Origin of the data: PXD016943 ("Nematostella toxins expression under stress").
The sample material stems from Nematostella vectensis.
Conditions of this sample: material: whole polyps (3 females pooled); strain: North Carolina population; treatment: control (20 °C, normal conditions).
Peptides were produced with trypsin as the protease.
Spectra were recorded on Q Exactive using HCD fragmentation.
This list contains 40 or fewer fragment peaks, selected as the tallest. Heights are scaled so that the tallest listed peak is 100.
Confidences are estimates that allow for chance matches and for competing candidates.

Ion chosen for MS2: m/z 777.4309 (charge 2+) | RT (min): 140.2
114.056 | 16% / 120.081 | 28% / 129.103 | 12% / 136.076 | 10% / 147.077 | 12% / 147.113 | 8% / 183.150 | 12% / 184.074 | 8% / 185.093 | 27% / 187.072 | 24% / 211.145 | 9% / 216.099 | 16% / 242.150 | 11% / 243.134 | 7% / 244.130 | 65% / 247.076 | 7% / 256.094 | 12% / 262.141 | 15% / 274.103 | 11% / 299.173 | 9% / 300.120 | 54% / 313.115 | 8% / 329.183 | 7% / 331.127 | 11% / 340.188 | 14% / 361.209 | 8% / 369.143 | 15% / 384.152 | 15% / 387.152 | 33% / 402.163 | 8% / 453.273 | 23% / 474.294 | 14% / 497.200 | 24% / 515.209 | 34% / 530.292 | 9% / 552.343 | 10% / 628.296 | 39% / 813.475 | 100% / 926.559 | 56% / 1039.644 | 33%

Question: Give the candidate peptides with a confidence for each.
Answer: [+42.0106]-AADSQLLPLELVDK (confident)

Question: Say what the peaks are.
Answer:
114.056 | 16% b1 / 120.081 | 28% unknown / 129.103 | 12% y1-H2O / 136.076 | 10% unknown / 147.077 | 12% unknown / 147.113 | 8% y1 / 183.150 | 12% internal LP-CO / 184.074 | 8% unknown / 185.093 | 27% b2 / 187.072 | 24% internal AD / 211.145 | 9% internal LP / 216.099 | 16% internal SQ / 242.150 | 11% internal QL / 243.134 | 7% internal LE / 244.130 | 65% y2-H2O / 247.076 | 7% unknown / 256.094 | 12% internal ADS-H2O / 262.141 | 15% y2 / 274.103 | 11% internal ADS / 299.173 | 9% unknown / 300.120 | 54% b3 / 313.115 | 8% internal DSQ-H2O / 329.183 | 7% internal SQL / 331.127 | 11% internal DSQ / 340.188 | 14% internal PLE / 361.209 | 8% y3 / 369.143 | 15% b4-H2O / 384.152 | 15% unknown / 387.152 | 33% b4 / 402.163 | 8% internal ADSQ / 453.273 | 23% internal LPLE / 474.294 | 14% y4 / 497.200 | 24% b5-H2O / 515.209 | 34% b5 / 530.292 | 9% unknown / 552.343 | 10% internal PLELV / 628.296 | 39% b6 / 813.475 | 100% y7 / 926.559 | 56% y8 / 1039.644 | 33% y9

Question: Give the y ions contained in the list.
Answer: y1, y2, y3, y4, y7, y8 and y9.